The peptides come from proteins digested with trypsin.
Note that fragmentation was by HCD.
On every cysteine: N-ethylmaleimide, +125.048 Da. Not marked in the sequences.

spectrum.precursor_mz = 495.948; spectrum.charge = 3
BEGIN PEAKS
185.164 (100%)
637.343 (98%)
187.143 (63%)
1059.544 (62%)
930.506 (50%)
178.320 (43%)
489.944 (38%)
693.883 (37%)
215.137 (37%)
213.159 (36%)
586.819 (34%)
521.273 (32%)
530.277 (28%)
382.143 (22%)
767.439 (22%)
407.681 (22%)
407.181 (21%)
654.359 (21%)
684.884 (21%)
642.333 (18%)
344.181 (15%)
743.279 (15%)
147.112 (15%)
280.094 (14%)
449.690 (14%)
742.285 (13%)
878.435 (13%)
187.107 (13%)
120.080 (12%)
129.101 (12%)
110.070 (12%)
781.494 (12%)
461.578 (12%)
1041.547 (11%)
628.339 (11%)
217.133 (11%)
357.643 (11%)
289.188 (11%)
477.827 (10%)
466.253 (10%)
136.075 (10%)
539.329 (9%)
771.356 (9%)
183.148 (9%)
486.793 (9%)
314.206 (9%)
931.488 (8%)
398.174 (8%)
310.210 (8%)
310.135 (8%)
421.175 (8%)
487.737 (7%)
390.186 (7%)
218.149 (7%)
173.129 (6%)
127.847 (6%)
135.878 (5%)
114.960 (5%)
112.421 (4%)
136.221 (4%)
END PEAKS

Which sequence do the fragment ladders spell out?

The precursor sits at m/z 495.948 with charge 3+, so the neutral mass is 1484.822 Da.

y series (read from the C-terminus; start 19.018, water plus a proton):
y1 147.112: +128.094 = K
y2 218.149: +71.037 = A
y3 289.188: +71.039 = A
y5 539.329: +250.141 = a mass that would fit H + L/I
y6 654.359: +115.030 = D
y7 767.439: +113.080 = L/I
y8 930.506: +163.067 = Y
y9 1059.544: +129.038 = E
End of the y ladder to MH+: 426.29 = a gap that this step does not resolve

b ions in order from the N-terminus, measured from a proton (1.007):
b2 213.159: +212.152 = a mass that would fit L/I + V
b3 314.206: +101.047 = T

b 314.206 plus y 1059.544 differs from the neutral mass plus two protons by 113.09 = L/I

Putting the steps together: {212.152}TLEYLD{250.141}AAK. This is not a full sequence. I and L are not distinguished.

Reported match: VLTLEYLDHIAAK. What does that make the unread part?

212.152: VL, 212.152 by calculation
250.141: HI, 250.143 by calculation
Total: 1484.824 Da calculated, 1484.822 Da from the precursor.

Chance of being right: 99%
Peak identities: 110.070 immonium H, 129.101 y1-H2O, 136.075 immonium Y, 147.112 y1, 185.164 a2, 187.143 int. LT-CO, 213.159 b2, 215.137 int. LT, 218.149 y2, 289.188 y3, 314.206 b3, 344.181 int. TLE, 489.944 prec-H2O+++, 521.273 y9-H2O++, 530.277 y9++, 539.329 y5, 586.819 y10++, 628.339 y11-H2O++, 637.343 y11++, 654.359 y6, 684.884 y12-H2O++, 693.883 y12++, 767.439 y7, 930.506 y8, 1059.544 y9